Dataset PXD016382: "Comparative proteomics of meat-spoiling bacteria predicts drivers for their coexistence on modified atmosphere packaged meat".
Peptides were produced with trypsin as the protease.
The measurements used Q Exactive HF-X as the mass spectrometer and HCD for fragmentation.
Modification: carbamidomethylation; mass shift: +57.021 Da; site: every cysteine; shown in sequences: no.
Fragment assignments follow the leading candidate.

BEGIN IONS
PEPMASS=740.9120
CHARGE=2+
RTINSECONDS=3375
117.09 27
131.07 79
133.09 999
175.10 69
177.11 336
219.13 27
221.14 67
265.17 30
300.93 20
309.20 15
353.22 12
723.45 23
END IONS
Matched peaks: none
Rank 1: DLLNQIIAVCHGK (prob. 60%)